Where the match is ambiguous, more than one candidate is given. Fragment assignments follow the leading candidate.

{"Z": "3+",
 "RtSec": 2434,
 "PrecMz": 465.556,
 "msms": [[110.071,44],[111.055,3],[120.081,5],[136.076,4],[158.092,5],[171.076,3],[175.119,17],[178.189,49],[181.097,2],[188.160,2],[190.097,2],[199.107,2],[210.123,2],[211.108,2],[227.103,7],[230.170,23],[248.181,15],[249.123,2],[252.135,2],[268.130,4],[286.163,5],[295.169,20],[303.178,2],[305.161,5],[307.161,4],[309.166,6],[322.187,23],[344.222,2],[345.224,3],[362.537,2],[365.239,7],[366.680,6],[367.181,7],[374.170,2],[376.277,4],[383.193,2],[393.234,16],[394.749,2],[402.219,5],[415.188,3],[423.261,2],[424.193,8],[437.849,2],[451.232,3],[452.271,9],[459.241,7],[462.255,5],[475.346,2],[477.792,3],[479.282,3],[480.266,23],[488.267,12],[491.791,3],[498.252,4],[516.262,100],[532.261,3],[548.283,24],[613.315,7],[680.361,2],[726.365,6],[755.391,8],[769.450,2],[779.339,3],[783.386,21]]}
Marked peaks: 175.119 [y1], 322.187 [y2], 451.232 [y3], 548.283 [y4], 393.234 [b1], 480.266 [b2], 309.166 [b3(2+)], 366.680 [b4(2+)], 424.193 [b5(2+)], 158.092 [y1-NH3], 305.161 [y2-NH3], 462.255 [b2-H2O], 415.188 [b5-H2O(2+)], 365.239 [a1], 452.271 [a2], 374.170 [internal-PEF], 110.071 [imm H], 120.081 [imm F], 136.076 [imm Y], 230.170 [whole tag]
Plausible peptides:
* (+229.16)-YSHDDPEFR - 0.99
PTMs: a TMT 6/10/11-plex tag on the N-terminus
Formula: C59[13C]4H88N15[15N]O20
Theoretical neutral mass: 1393.6465 Da
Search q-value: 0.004
Taxon: Homo sapiens
Measured neutral mass: 1393.646 Da
Order taken from the database: none

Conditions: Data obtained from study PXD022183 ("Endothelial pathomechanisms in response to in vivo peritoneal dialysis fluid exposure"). Biological source: Homo sapiens. Proteolysis was carried out with trypsin. Instrument = Q Exactive; fragmentation = HCD.